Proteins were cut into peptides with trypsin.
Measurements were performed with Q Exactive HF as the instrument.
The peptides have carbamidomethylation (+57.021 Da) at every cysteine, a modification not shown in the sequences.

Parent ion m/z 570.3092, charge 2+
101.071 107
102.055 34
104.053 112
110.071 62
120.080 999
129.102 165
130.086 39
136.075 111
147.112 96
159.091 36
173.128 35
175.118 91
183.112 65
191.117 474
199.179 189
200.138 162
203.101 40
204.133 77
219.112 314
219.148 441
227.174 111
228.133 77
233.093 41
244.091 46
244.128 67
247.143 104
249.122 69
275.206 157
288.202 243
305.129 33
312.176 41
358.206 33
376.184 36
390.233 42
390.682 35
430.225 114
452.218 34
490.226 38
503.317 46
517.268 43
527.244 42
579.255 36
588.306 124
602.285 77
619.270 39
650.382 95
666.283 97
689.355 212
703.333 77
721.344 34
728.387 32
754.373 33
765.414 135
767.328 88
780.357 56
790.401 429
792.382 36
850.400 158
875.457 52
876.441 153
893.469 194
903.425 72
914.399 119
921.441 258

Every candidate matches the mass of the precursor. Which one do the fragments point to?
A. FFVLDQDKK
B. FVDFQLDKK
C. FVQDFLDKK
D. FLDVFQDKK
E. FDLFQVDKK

Which one? C, FVQDFLDKK. Matches among the b and y ions: 3 for A, 6 for B, 9 for C, 4 for D and 4 for E.

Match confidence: 99%
Labelled peaks: F immonium at 120.080, a2+ at 219.148, y7+ at 893.469, y1-H2O+ at 129.102, y2+ at 275.206, y7-NH3+ at 876.441, y6+ at 765.414, Q immonium at 101.071, b2+ at 247.143, y1+ at 147.112, y5+ at 650.382, y7-H2O+ at 875.457, y4+ at 503.317, y3+ at 390.233, y1-NH3+ at 130.086, b4+ at 490.226, DFL internal at 376.184